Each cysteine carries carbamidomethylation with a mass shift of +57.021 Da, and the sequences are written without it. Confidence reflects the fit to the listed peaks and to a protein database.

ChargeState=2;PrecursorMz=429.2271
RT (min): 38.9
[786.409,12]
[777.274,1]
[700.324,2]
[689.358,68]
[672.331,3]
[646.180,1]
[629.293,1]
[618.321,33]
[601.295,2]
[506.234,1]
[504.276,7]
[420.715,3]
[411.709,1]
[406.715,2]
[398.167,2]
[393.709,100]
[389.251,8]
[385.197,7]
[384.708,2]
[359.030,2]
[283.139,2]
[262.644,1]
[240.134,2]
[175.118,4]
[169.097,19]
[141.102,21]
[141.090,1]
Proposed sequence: APANDTIR
Confidence in the match: 99%
Chemical formula: C35H60N12O13; Backbone bonds with an ion: 6 of 7; Organism: Ferrimicrobium acidiphilum; Observed mass: 856.440 Da
Annotated peaks:
ion	m/z
y1	175.118
y3	389.251
y4	504.276
y5	618.321
y6	689.358
y7	786.409
y7++	393.709
b2	169.097
b3	240.134
y5-NH3	601.295
y6-NH3	672.331
y7-H2O++	384.708
y7-NH3++	385.197
a2	141.102
prec-NH3++	420.715
internal-PAN	283.139
internal-PAND	398.167

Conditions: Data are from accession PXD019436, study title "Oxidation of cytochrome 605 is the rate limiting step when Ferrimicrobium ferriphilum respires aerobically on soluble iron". Taxonomy: Ferrimicrobium acidiphilum DSM 19497. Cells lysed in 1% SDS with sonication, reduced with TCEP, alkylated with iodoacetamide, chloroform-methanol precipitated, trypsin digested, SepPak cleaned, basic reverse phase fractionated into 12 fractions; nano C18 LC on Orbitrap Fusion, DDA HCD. Protein digestion was performed with trypsin. The instrument was Orbitrap Fusion, and the fragmentation method was HCD.